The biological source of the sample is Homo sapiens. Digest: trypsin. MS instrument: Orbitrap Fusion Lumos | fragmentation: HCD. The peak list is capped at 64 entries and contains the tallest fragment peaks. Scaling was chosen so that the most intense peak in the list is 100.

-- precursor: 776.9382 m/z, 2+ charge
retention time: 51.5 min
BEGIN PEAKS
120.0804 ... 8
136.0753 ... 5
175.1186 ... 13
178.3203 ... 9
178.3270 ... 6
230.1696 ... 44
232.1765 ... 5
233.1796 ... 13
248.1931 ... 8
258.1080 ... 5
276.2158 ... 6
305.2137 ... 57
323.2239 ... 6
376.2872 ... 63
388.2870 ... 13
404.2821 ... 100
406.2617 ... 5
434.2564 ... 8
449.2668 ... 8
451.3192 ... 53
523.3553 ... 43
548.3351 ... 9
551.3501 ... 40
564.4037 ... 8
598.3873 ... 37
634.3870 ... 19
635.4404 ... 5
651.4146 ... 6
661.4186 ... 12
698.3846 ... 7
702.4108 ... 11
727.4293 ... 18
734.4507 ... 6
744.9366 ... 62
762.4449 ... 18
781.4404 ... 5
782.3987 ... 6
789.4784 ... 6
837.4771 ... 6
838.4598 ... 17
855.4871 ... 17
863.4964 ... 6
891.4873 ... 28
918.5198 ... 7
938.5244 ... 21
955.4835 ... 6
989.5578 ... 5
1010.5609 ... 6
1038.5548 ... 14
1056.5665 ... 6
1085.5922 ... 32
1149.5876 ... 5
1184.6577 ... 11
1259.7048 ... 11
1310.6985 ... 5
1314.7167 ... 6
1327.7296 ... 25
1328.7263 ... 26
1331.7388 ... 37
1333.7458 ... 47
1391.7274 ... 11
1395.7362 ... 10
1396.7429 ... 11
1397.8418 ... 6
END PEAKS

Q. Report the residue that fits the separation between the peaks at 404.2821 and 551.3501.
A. The spacing of 147.0680 matches phenylalanine (F), whose residue mass is 147.0684.

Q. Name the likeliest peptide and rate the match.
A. (tmtpro)-VFM(ox)QEFK(tmtpro) (99%)

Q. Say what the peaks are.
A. {"451.3192": "y1 +K(tmtpro)", "598.3873": "y2 +F", "727.4293": "y3 +E", "855.4871": "y4 +Q", "1149.5876": "y6 +FM(ox)", "404.2821": "b1 +(tmtpro)-V", "551.3501": "b2 +F", "698.3846": "b3 +M(ox)", "955.4835": "b5 +QE", "837.4771": "y4-H2O", "838.4598": "y4-NH3", "938.5244": "y5-CH4SO", "1085.5922": "y6-CH4SO", "634.3870": "b3-CH4SO", "762.4449": "b4-CH4SO", "891.4873": "b5-CH4SO", "1038.5548": "b6-CH4SO", "376.2872": "a1", "523.3553": "a2", "744.9366": "precursor-CH4SO^2", "120.0804": "immonium F", "305.2137": "tag ion"}

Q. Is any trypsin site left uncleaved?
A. No missed cleavages.

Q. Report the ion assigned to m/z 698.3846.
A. m/z 698.3846: b3, the first 3 residues (VFM), charge 1+.

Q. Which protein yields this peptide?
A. Actin-related protein 2/3 complex subunit 2 (ARPC2, O15144), residues 180 to 186.